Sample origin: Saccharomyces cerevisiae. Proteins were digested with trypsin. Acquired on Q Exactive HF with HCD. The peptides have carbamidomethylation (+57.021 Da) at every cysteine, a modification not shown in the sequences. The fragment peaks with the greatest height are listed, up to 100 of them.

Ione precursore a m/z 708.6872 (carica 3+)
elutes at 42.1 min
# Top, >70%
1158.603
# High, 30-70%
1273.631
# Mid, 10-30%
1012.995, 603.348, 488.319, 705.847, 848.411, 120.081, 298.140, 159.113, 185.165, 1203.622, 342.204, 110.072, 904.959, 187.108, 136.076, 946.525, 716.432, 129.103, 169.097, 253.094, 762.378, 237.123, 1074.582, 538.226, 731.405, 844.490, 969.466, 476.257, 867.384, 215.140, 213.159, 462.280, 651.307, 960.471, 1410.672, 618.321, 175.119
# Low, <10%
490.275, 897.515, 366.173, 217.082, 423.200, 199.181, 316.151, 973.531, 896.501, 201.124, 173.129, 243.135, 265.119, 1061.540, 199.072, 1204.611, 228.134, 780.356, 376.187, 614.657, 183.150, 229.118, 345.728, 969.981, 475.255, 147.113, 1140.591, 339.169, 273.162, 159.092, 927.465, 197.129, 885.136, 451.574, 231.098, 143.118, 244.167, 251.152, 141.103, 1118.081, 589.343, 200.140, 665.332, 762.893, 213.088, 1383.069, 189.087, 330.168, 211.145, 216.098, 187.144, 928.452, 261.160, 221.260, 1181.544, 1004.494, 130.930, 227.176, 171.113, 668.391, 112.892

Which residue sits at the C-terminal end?
Arginine (R).

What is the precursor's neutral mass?
2123.040 Da, obtained as 3 × (m/z − 1.00728).

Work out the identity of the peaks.
175.119 is y1 +R; 488.319 is y4 +SIL; 603.348 is y5 +D; 716.432 is y6 +I; 946.525 is y8 +TE; 1061.540 is y9 +D; 1158.603 is y10 +P; 1273.631 is y11 +D; 705.847 is y12^2 +H; 848.411 is y15^2 +GDI; 904.959 is y16^2 +L; 1012.995 is y18^2 +SE; 187.108 is b2 +VS; 316.151 is b3 +E; 1140.591 is y10-H2O; 960.471 is y17-H2O^2; 169.097 is b2-H2O; 298.140 is b3-H2O; 159.113 is a2; 143.118 is internal LG-CO; 171.113 is internal LG; 173.129 is internal SI-CO; 189.087 is internal SE-CO; 199.072 is internal SE-H2O; 199.181 is internal IL-CO; 201.124 is internal SI; 213.088 is internal DP; 215.140 is internal EL-CO; 217.082 is internal SE; 227.176 is internal IL; 229.118 is internal DI; 231.098 is internal TE; 243.135 is internal EL; 251.152 is internal IH; 253.094 is internal HD; 330.168 is internal SEL; 423.200 is internal GDIH; 110.072 is imm(H)

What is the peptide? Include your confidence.
VSELGDIHDPDTEIDSILR
Assignment confidence: near certain, 99%

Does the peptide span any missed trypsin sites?
No missed sites.

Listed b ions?
b2 and b3.

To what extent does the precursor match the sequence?
The deviation from the calculated m/z of 708.6867 is +0.7 ppm.